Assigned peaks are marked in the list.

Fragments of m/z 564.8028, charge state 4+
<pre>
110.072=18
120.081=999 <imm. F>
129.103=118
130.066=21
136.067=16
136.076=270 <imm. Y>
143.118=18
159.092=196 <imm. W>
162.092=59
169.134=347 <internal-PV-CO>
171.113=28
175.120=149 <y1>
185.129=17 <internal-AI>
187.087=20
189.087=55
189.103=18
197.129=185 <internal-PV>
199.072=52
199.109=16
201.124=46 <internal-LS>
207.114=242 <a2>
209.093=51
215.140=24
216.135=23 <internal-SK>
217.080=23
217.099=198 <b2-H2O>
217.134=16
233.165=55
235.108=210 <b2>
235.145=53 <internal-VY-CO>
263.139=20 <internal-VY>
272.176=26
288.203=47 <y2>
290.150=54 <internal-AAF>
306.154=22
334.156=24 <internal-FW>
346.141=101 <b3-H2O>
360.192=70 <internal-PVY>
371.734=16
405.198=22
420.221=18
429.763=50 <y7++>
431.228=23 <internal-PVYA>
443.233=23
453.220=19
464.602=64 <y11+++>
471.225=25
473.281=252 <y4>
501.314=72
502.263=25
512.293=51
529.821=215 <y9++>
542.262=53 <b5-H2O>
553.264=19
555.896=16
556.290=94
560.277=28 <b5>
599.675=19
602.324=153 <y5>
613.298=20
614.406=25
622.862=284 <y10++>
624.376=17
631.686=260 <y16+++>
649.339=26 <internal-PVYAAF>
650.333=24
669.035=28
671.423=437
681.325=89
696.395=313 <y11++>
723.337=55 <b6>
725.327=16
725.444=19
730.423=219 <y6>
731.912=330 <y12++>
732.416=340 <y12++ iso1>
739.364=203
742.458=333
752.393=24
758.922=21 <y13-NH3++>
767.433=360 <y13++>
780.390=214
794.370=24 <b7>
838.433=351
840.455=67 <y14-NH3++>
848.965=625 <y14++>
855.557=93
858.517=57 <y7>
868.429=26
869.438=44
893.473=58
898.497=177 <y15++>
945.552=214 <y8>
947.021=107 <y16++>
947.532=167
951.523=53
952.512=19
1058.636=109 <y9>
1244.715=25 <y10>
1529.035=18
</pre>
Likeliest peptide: FSEPVYAAFWLSKKENAIR (0.99)
PTMs: none; Calculated monoisotopic mass: 2255.1739 Da; Precursor mass error: +3.6 ppm; Intensity explained: 70%; Backbone bonds with an ion: 16 of 18

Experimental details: Material from Homo sapiens was analysed. Peptides were generated by digestion with trypsin. Fragmentation was done with HCD.